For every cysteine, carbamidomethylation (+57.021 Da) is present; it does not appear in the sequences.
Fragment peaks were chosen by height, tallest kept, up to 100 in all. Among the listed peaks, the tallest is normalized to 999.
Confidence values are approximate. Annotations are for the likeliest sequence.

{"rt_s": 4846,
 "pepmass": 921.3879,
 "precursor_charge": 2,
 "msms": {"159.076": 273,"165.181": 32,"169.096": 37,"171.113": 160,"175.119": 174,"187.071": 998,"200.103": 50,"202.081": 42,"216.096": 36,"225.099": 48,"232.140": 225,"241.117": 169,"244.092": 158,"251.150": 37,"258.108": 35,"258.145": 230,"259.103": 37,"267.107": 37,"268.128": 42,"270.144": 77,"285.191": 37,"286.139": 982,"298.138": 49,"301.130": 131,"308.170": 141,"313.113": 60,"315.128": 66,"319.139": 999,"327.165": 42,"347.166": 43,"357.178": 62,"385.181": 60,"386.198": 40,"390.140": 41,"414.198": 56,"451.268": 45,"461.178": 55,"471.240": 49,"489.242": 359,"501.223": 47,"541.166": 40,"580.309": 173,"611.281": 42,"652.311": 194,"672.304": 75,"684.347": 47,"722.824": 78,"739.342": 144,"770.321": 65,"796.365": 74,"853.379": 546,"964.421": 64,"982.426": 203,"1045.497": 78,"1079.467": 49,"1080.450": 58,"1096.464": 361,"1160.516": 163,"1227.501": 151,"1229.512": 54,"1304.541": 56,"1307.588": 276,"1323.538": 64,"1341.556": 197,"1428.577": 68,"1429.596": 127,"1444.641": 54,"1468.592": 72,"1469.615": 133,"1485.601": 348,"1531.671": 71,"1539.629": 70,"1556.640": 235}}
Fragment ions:
| m/z | ion |
|---|---|
| 319.14 | y2 |
| 187.07 | b2 |
| 286.14 | b3 |
| 853.38 | y8 |
| 1096.46 | y10 |
| 489.24 | y4 |
| 1485.60 | y14 |
| 159.08 | a2 |
| 1556.64 | y15 |
| 258.15 | a3 |
| 982.43 | y9 |
| 1341.56 | y12 |
| 652.31 | y5 |
| 171.11 | internal AV |
| 244.09 | internal NE |
| 1227.50 | y11 |
| 739.34 | y6 |
| 308.17 | internal GIH |
| 301.13 | y2-H2O |
| 796.37 | y7 |
| 1468.59 | y14-NH3 |
| 1539.63 | y15-NH3 |
| 1428.58 | y13 |
| 770.32 | y15-NH3++ |
| 964.42 | y9-H2O |
| 1323.54 | y12-H2O |
| 357.18 | b4 |
| 414.20 | b5 |
| 501.22 | b6 |
| 202.08 | internal SN |
| 268.13 | b3-H2O |
| 251.15 | internal IH |
| 259.10 | internal GSN |
| 216.10 | internal AGS |
Putative peptide: DAVAGSNMNEGGSYGIHY (confident, 99%)
Modifications: none | Elemental formula: C77H112N22O29S | Monoisotopic mass: 1840.7686 Da | Precursor error: -4.0 ppm | Cleavages seen: 14 of 17 | Residues the ladder does not order: D1-A2, G15-I16, H17-Y18

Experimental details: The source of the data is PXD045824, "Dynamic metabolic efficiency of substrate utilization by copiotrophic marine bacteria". Organisms in this study: Alteromonas macleodii and Ruegeria pomeroyi DSS-3. Recorded for this sample: strain: DSS-3; material: cells; medium: acetate. Digestion protease: trypsin. Source instrument: Orbitrap Fusion.